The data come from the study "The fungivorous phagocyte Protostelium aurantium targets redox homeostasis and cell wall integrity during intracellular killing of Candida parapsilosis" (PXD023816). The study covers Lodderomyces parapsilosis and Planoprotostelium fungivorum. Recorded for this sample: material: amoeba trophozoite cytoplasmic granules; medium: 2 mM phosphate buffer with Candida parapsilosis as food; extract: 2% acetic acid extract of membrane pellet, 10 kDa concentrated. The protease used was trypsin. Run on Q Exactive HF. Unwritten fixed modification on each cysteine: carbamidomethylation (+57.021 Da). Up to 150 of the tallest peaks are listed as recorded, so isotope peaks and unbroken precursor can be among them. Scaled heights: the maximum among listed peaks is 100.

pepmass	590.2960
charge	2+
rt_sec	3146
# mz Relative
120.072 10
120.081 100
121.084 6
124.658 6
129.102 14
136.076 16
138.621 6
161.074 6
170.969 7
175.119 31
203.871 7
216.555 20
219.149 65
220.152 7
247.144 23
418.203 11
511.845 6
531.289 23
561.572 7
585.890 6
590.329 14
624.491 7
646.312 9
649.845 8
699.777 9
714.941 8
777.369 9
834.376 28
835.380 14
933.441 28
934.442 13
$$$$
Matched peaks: {"120.081": "imm F", "219.149": "a2", "175.119": "y1", "933.441": "y9", "834.376": "y8", "531.289": "y5", "247.144": "b2", "835.380": "y8+i", "934.442": "y9+i", "418.203": "y4", "646.312": "y6", "777.369": "y7", "220.152": "a2+i", "121.084": "imm F+i"}
Shortlist:
  FVVGMDLGADR - 99%
Formula: C51H82N14O16S | Calculated mass: 1178.5754 Da | Explained intensity: 70% | Backbone bonds with an ion: 7 of 10 | Residues whose order the peaks leave open: F1-V2, G8-D10